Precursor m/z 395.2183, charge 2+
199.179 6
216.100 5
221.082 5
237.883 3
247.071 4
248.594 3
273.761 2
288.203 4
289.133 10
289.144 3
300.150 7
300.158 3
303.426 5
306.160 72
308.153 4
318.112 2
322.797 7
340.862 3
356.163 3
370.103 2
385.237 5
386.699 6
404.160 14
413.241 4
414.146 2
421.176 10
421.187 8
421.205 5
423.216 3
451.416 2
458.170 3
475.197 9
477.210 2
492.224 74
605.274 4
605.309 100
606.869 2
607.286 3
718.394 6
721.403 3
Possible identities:
#1 ALIADMR (99%)
Calculated monoisotopic mass: 788.4215 Da | Backbone bonds with an ion: 5 of 6 | Measured neutral mass: 788.422 Da | Stretches of unproven order: M6-R7
Peak labels:
306.160: y2+ +MR
421.187: y3+ +D
492.224: y4+ +A
605.309: y5+ +I
718.394: y6+ +L
289.133: y2-NH3+
404.160: y3-NH3+
475.197: y4-NH3+
300.158: IAD internal
318.112: ADM internal
413.241: LIAD internal

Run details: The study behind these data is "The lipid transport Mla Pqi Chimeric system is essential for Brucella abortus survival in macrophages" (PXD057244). The material is from Brucella abortus. Cells lysed with DDM buffer and sonicated; avidin blocking; MpcA-StrepTag affinity purification on MagStrep XT beads; FASP tryptic digestion; LC-MS/MS on a timsTOF Pro. The sample: material: cell lysate; extract: Strep-tag affinity pull-down of MpcA (MagStrep XT beads). Enzyme: trypsin. Mass spectrometer used: timsTOF Pro.